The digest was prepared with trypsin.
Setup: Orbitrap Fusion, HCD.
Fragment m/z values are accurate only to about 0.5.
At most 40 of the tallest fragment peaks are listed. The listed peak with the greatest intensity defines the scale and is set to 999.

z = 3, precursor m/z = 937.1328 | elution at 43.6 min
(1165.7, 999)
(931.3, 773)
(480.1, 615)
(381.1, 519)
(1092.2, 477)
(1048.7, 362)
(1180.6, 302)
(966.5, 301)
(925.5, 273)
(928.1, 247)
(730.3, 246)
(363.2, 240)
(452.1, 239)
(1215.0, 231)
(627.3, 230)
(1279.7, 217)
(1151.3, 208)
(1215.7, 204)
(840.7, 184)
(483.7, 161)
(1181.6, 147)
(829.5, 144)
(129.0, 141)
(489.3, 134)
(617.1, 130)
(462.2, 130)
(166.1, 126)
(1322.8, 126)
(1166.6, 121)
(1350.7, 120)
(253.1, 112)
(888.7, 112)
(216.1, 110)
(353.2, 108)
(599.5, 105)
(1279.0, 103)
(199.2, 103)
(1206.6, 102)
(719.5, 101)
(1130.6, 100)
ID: [+27.9949]-HSQVFSTAEDNQSAVTIHVLQGERK
Estimated confidence: highly likely
Mods: formylation on the N-terminus
Elemental formula: C119H189N37O42
Error: -0.9 ppm
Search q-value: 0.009
Measured neutral mass: 2808.377 Da
Stretches of unproven order: T7-D10, N11-Q12, T16-I17, G22-K25
Annotation:
(1165.7, 999) y(21)(2+)
(931.3, 773) precursor-H2O(3+)
(480.1, 615) b(4) or y(13)(3+)
(381.1, 519) b(3)
(1092.2, 477) y(20)(2+)
(1048.7, 362) y(19)(2+)
(1180.6, 302) y(10)
(966.5, 301) y(8)
(925.5, 273) ?
(928.1, 247) ?
(730.3, 246) y(6)
(363.2, 240) b(3)-H2O
(452.1, 239) ?
(1215.0, 231) y(22)(2+)
(627.3, 230) b(5)
(1279.7, 217) y(11)
(1151.3, 208) ?
(1215.7, 204) ?
(840.7, 184) y(15)(2+)
(483.7, 161) y(8)(2+)
(1181.6, 147) y(10)+i
(829.5, 144) y(7)
(129.0, 141) y(1)-H2O
(489.3, 134) y(4)
(617.1, 130) y(5)
(462.2, 130) b(4)-H2O
(166.1, 126) b(1)
(1322.8, 126) y(24)(2+)
(1166.6, 121) ?
(1350.7, 120) y(12)
(253.1, 112) b(2)
(888.7, 112) ?
(216.1, 110) ?
(353.2, 108) a(3)
(599.5, 105) ?
(1279.0, 103) y(23)(2+)
(199.2, 103) ?
(1206.6, 102) y(22)-NH3(2+) or y(22)-H2O(2+)
(719.5, 101) y(13)(2+)
(1130.6, 100) ?